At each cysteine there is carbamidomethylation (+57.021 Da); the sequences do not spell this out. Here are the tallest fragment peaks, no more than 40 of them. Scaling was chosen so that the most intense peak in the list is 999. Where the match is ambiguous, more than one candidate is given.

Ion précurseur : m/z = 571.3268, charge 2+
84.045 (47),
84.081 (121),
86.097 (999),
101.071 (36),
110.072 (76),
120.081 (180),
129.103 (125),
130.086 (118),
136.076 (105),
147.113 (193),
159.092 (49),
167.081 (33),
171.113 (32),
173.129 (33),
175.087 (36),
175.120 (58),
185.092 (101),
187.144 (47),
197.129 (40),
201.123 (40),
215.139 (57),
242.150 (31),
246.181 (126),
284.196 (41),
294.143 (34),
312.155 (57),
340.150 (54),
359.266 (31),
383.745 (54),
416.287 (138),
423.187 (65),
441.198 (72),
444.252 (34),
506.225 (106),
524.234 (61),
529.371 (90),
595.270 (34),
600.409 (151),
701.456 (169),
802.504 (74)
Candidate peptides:
1. [Gln->pyro-Glu]-QDLTTALGLVK (firm, 99%)
Formula: C51H88N12O17
Calculated monoisotopic mass: 1140.6390 Da
Mass error: +0.0 ppm
Intensity explained: 76%
Bond coverage: 8 of 10
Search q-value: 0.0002
Protein match: Rho guanine nucleotide exchange factor 2 (ARHGEF2, Q92974)
Protein positions: 413-423
Stretches of unproven order: Q1-L3
Marked peaks: 147.11 (y1+); 246.18 (y2+); 359.27 (y3+); 416.29 (y4+); 529.37 (y5+); 600.41 (y6+); 701.46 (y7+); 802.50 (y8+); 340.15 (b3+); 441.20 (b4+); 129.10 (y1-H2O+); 130.09 (y1-NH3+); 423.19 (b4-H2O+); 524.23 (b5-H2O+); 595.27 (b6-H2O+); 84.05 (a1+); 312.16 (a3+); 171.11 (internal-LG); 187.14 (internal-LT-CO); 197.13 (internal-LT-H2O); 215.14 (internal-LT); 242.15 (internal-ALG); 284.20 (internal-LGL); 84.08 (immonium K-NH3); 86.10 (immonium L/I); 101.07 (immonium Q)

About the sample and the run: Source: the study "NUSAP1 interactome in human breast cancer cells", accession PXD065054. The sample is from Homo sapiens. Anti-Flag magnetic bead IP from NETN lysate of MDA-MB-231 Flag-NUSAP1 cells (MG132 10 µM, 6 h); SDS-PAGE, in-gel trypsin digestion; nanoLC (EASY-nLC 1000) coupled to Q Exactive Plus; Proteome Discoverer. Sample details: strain: MDA-MB-231; material: cell lysate; genotype: stable Flag-NUSAP1 expression; health: triple-negative breast cancer; treatment: MG132; dose: 10 µM; time: 6 h; extract: anti-Flag immunoprecipitation. The digesting enzyme was trypsin. The spectra were recorded with HCD fragmentation.